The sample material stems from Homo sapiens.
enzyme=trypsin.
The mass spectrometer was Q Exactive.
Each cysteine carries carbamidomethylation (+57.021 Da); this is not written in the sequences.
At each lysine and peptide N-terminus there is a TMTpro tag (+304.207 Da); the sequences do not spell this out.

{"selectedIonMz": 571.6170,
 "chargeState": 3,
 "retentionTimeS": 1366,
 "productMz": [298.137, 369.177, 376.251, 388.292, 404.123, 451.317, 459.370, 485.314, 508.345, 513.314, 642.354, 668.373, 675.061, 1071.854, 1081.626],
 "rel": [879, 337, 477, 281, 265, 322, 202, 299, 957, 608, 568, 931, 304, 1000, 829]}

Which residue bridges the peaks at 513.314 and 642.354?
The step is 129.040; glutamate (E) has residue mass 129.043 and matches it.

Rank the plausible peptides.
AHECNECGK, very high

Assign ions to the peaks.
508.35 = y2, 668.37 = y3, 513.31 = b2, 642.35 = b3, 376.25 = b1, 451.32 = y1, 485.31 = a2, 404.12 = internal ECN